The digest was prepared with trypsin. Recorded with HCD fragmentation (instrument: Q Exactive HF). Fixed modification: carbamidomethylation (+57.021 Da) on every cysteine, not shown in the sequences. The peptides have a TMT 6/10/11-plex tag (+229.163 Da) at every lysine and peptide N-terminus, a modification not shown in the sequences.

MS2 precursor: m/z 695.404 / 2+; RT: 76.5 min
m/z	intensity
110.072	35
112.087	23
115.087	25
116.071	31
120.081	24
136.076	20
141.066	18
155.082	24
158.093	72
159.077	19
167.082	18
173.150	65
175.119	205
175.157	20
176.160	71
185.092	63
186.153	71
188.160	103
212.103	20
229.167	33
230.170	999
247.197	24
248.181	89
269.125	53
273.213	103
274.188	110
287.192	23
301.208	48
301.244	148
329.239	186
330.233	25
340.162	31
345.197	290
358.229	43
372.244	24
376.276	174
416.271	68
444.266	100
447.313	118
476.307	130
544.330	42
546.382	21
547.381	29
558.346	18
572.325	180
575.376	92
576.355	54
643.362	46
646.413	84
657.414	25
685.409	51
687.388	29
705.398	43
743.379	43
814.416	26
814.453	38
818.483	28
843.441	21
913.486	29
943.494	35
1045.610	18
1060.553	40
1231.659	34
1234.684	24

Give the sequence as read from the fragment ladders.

At charge 2+, a precursor m/z of 695.404 gives a neutral mass of 1388.793 Da.

y series (read from the C-terminus; start 19.018, water plus a proton):
y1 376.276: +357.258 = K(+229.16)
y2 447.313: +71.037 = A
y3 576.355: +129.042 = E
y4 705.398: +129.043 = E
y5 818.483: +113.085 = L/I
y7 1045.610: +227.127 = tentatively A + R, or L/I + N, or Q + V, order unknown
Interval from the last y ion to the full peptide (MH+): 344.19 = D with the terminal +229.16

b fragments, read from the N-terminus, starting with one proton (1.007):
b1 345.197: +344.190 = D with the terminal +229.16
b2 444.266: +99.069 = V
b3 572.325: +128.059 = Q
b4 685.409: +113.084 = L/I
b5 814.453: +129.044 = E
b6 943.494: +129.041 = E
Delta mass, final b ion to full peptide (MH+ minus water): 428.30 = tentatively A + K(+229.16), order unknown

matched_peptide = DVQIEEAK; calculated_mass = 1388.792 Da. The steps do not tell L from I, so the letters chosen there are not shown by the ladders.

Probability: 99%
Peak annotations: 230.17 whole tag; 345.20 b1+; 376.28 y1+; 416.27 a2+; 444.27 b2+; 447.31 y2+; 544.33 a3+; 558.35 y3-H2O+; 572.33 b3+; 576.36 y3+; 657.41 a4+; 685.41 b4+; 687.39 y4-H2O+; 705.40 y4+; 814.45 b5+; 818.48 y5+; 943.49 b6+; 1045.61 y7+